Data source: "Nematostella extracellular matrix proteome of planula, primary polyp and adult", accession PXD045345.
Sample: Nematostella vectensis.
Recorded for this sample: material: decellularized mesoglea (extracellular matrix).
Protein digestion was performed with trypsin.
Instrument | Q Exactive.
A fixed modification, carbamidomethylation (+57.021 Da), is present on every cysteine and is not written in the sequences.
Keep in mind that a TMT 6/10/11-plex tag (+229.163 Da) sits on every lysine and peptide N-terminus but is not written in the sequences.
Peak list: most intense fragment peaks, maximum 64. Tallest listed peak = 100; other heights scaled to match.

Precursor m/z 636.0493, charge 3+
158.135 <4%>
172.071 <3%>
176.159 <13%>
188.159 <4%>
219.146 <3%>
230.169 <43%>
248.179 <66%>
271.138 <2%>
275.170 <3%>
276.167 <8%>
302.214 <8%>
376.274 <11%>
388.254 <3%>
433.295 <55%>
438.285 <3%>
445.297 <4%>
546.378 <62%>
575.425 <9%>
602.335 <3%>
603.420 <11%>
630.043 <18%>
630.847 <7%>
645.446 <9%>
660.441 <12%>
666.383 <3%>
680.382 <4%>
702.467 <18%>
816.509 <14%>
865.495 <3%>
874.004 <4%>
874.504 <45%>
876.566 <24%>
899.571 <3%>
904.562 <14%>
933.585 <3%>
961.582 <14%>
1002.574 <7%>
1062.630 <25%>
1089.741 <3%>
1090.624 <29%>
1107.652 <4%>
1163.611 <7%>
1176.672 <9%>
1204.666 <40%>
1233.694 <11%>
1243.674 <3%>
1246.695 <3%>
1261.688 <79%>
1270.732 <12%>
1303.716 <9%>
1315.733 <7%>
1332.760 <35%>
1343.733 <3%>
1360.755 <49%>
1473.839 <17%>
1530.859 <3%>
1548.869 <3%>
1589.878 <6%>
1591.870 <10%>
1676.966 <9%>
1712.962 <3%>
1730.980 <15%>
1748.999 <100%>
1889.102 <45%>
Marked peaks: none made
Leading candidate: none found